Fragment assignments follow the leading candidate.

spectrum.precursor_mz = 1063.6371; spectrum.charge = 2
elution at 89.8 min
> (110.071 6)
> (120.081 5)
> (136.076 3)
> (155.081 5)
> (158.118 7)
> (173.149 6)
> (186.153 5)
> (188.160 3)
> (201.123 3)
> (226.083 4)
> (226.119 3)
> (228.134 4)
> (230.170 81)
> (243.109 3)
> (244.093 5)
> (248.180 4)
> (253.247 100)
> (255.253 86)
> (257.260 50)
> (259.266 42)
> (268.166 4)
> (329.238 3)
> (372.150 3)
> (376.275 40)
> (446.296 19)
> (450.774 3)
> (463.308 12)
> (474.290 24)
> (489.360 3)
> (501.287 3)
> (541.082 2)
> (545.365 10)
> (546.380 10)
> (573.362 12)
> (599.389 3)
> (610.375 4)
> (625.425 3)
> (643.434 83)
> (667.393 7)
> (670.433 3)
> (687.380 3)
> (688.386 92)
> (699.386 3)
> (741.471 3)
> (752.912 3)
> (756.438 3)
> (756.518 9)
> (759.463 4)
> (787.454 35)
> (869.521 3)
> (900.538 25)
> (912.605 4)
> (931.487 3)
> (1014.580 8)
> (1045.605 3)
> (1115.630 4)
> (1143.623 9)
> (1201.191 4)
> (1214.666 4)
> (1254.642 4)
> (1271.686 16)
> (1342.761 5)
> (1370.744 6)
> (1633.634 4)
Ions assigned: y1 (376.275) | y2 (489.360) | y3 (546.380) | y4 (643.434) | y5 (756.518) | y7 (912.605) | b2 (474.290) | b3 (573.362) | b4 (688.386) | b5 (787.454) | b6 (900.538) | b7 (1014.580) | b8 (1143.623) | b9 (1214.666) | b10 (1271.686) | b11 (1370.744) | y4-H2O (625.425) | a2 (446.296) | a3 (545.365) | a5 (759.463) | a8 (1115.630) | a11 (1342.761) | int PG (155.081) | int NE-H2O (226.083) | int LN (228.134) | int NE (244.093) | int LPG (268.166) | int NEAG (372.150) | F immonium (120.081) | intact tag (230.170)
Proposed peptide: [+229.1629]-PFVDVLNEAGVLPGIK[+229.1629]
Confidence: 99%
Modifications: a TMT 6/10/11-plex tag on the N-terminus and a TMT 6/10/11-plex tag on K16; Elemental formula: C94[13C]8H166N20[15N]2O26; Calculated mass: 2125.2553 Da; Precursor error: +2.1 ppm; Explained intensity: 58%; Backbone bonds with an ion: 14 of 15; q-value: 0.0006; Observed mass: 2125.260 Da

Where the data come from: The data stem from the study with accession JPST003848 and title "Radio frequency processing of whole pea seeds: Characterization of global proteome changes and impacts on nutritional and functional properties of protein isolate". In terms of species, the sample is from Lathyrus oleraceus subsp. oleraceus. The digestion used trypsin. Instrument used: Q Exactive.